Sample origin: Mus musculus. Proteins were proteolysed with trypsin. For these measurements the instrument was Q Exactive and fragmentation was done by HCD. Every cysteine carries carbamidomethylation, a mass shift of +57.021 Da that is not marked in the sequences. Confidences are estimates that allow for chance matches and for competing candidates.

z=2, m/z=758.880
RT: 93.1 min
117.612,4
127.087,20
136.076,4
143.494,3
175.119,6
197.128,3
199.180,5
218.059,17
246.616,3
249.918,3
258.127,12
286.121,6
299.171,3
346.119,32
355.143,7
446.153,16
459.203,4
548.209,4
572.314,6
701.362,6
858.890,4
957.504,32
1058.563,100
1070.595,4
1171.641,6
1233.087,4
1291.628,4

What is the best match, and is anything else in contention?
GCQLPFIENPVSR
Posterior probability: 90%

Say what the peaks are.
y_9 1058.563, b_3 346.119, b_2 218.059, y_5 572.314, y_6 701.362, y_1 175.119, y_10 1171.641, b_4 459.203, internal PV 197.128

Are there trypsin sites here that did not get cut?
Missed sites: 0.